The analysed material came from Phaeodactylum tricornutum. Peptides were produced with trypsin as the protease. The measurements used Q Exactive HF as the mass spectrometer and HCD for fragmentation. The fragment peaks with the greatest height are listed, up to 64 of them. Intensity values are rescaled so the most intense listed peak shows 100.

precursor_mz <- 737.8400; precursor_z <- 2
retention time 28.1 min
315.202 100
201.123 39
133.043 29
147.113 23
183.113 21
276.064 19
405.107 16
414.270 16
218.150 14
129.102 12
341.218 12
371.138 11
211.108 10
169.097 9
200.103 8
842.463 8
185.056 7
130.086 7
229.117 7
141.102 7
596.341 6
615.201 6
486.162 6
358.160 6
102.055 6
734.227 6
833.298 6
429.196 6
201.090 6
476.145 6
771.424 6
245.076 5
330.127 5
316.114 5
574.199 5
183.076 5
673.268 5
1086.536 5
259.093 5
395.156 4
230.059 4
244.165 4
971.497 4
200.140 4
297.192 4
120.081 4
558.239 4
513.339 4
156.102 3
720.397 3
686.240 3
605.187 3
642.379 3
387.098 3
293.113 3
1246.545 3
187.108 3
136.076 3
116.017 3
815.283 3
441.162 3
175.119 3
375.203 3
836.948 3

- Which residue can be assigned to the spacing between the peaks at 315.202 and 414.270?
  A gap of 99.068 fits valine (V), residue mass 99.068.

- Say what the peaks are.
  102.055 -> a1; 129.102 -> y1-H2O; 130.086 -> y1-NH3; 133.043 -> imm(C(cam)); 141.102 -> internal PA-CO; 147.113 -> y1; 169.097 -> internal PA; 200.140 -> y2-H2O; 201.123 -> a2; 211.108 -> b2-H2O; 218.150 -> y2; 229.117 -> b2; 245.076 -> internal DE; 259.093 -> internal EE; 276.064 -> internal C(+57.02)D; 297.192 -> y3-H2O; 315.202 -> y3; 316.114 -> internal DEA; 330.127 -> internal EAE; 358.160 -> internal EEV; 371.138 -> b3-H2O; 387.098 -> internal C(+57.02)DE-H2O; 405.107 -> internal C(+57.02)DE; 414.270 -> y4; 429.196 -> internal AEEV; 476.145 -> internal C(+57.02)DEA; 486.162 -> b4-H2O; 513.339 -> y5; 615.201 -> b5-H2O; 642.379 -> y6; 686.240 -> b6-H2O; 771.424 -> y7; 815.283 -> b7-H2O; 833.298 -> b7; 842.463 -> y8; 971.497 -> y9; 1086.536 -> y10

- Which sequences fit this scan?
  EVC(+57.02)DEAEEVVPAK
Probability correct: 0.99

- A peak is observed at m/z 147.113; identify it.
  The identity of the m/z 147.113 peak is y1: the last residue (K), charge 1+.